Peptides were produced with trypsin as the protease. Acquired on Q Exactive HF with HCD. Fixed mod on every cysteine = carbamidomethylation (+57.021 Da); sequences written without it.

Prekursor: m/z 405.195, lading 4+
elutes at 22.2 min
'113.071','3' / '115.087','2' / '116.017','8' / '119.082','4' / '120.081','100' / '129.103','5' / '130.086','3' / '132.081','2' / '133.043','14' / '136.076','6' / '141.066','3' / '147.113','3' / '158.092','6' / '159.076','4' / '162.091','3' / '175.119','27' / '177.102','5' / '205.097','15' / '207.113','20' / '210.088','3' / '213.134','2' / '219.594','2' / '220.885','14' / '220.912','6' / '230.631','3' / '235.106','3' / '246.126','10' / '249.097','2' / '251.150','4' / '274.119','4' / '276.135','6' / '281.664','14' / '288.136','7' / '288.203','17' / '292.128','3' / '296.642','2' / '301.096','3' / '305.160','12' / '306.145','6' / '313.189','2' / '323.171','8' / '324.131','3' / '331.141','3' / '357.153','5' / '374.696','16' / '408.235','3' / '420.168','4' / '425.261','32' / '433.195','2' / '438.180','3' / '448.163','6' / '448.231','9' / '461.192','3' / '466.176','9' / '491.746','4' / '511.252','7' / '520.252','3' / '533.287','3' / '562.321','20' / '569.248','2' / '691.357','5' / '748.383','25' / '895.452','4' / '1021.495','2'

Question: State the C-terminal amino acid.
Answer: Arginine (R).

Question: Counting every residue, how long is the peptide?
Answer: Residues: 14.

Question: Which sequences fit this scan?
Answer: FGTCIGSFGEHHLR
Confidence: 0.99
Alternatives: none close

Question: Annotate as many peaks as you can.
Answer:
175.119,y(1)
288.203,y(2)
425.261,y(3)
213.134,y(3)^2+
562.321,y(4)
281.664,y(4)^2+
691.357,y(5)
748.383,y(6)
374.696,y(6)^2+
895.452,y(7)
448.231,y(7)^2+
491.746,y(8)^2+
520.252,y(9)^2+
205.097,b(2)
306.145,b(3)
466.176,b(4)
158.092,y(1)-NH3
408.235,y(3)-NH3
1021.495,y(9)-H2O
511.252,y(9)-H2O^2+
288.136,b(3)-H2O
448.163,b(4)-H2O
177.102,a(2)
438.180,a(4)
141.066,internal-GT-H2O
159.076,internal-GT
207.113,internal-SF-CO
235.106,internal-SF
251.150,internal-HL
274.119,internal-GSF-H2O
292.128,internal-GSF
324.131,internal-GEH
331.141,internal-CIG
461.192,internal-GEHH
120.081,Imm-F
133.043,Imm-C(cam)

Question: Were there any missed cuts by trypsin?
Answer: Zero.

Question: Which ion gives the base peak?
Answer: Ion Imm-F is the peak at m/z 120.081: the immonium ion of phenylalanine.